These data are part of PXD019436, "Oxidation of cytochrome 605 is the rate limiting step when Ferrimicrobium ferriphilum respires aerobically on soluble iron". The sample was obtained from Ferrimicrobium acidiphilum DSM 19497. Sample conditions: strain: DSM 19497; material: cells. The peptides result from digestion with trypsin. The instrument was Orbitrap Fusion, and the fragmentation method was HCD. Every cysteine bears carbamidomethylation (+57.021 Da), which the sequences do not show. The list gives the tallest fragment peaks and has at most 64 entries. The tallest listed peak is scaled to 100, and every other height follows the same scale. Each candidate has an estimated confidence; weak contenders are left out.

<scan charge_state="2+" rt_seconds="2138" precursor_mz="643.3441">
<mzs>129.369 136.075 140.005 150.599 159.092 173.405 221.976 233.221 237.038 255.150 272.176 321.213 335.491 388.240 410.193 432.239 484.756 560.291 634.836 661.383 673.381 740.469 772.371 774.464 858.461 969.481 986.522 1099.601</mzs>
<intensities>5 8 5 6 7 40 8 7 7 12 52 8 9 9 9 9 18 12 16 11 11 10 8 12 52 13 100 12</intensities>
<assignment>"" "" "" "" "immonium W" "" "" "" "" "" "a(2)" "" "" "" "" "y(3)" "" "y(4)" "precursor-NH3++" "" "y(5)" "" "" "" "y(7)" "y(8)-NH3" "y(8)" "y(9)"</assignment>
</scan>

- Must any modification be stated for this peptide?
  None to report.

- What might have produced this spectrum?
  1) WIQGQLQAWR | 99%

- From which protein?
  L-glutamate gamma-semialdehyde dehydrogenase (rocA1, A0A0D8FXG3), residues 492 to 501.

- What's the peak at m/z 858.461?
  For m/z 858.461, the assignment is y(7): the last 7 residues (GQLQAWR), charge 1+.

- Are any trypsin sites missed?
  No missed cleavages.

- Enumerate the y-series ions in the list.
  y3, y4, y5, y7, y8 and y9.